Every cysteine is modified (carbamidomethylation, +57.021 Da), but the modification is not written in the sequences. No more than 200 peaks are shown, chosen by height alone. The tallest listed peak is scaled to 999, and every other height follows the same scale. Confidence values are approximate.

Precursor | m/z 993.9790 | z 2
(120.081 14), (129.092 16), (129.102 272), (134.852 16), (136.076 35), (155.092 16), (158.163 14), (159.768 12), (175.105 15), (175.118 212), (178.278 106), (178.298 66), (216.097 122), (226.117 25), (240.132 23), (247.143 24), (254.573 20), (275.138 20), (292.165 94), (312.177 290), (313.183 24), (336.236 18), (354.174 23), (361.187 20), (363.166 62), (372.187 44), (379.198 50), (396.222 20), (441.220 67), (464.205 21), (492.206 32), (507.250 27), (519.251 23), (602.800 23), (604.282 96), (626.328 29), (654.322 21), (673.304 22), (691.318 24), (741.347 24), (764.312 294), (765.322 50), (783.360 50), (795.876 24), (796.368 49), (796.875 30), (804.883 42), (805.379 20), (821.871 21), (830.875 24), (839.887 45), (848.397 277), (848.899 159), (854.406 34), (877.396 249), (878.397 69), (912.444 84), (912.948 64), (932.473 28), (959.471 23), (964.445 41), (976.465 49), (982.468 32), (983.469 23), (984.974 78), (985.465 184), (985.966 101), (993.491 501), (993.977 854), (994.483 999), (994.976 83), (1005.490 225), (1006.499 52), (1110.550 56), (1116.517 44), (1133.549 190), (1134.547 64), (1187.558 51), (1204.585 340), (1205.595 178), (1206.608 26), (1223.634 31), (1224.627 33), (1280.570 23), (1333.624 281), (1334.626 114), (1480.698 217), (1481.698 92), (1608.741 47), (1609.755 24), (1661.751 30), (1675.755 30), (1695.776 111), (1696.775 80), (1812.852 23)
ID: YKSQFEAQKICYEHR - firm, 99%
PTMs: only the fixed ones
Precursor mass error: +0.8 ppm
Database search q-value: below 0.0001
Taxon: Mus musculus
Observed mass: 1985.943 Da
Peak annotations:
120.081,immonium F
136.076,immonium Y
175.118,y1
216.097,int(SQ)
275.138,b2-NH3
292.165,b2
312.177,y2
313.183,y2 13C
361.187,b3-H2O
363.166,int(SQF)
379.198,b3
441.220,y3
492.206,int(SQFE)
507.250,b4
602.800,y9++
604.282,y4
626.328,a5
654.322,b5
764.312,y5
765.322,y5 13C
783.360,b6
795.876,y12-H2O++
796.368,y12-NH3++
796.875,y12-NH3++ 13C
804.883,y12++
805.379,y12++ 13C
839.887,y13-NH3++
848.397,y13++
848.899,y13++ 13C
854.406,b7
877.396,y6
878.397,y6 13C
912.444,y14++
912.948,y14++ 13C
964.445,b8-H2O
982.468,b8
983.469,b8 13C
984.974,parent-H2O++
985.465,parent-NH3++
985.966,parent-NH3++ 13C
993.977,parent++
994.483,parent++ 13C
994.976,parent++ 13C2
1005.490,y7
1006.499,y7 13C
1110.550,b9
1116.517,y8-NH3
1133.549,y8
1134.547,y8 13C
1187.558,y9-NH3
1204.585,y9
1205.595,y9 13C
1206.608,y9 13C2
1223.634,b10
1224.627,b10 13C
1333.624,y10
1334.626,y10 13C
1480.698,y11
1481.698,y11 13C
1608.741,y12
1609.755,y12 13C
1675.755,b13
1695.776,y13
1696.775,y13 13C
1812.852,b14

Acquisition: Species sampled: Mus musculus. Recorded for this sample: material: chromatoid body from testis; genotype: Smg6 germ-cell conditional knockout (Ngn3-Cre); extract: DDX4 immunoprecipitation (chromatoid body isolation). The digesting enzyme was trypsin. Spectra from LTQ Orbitrap Elite, fragmentation method HCD.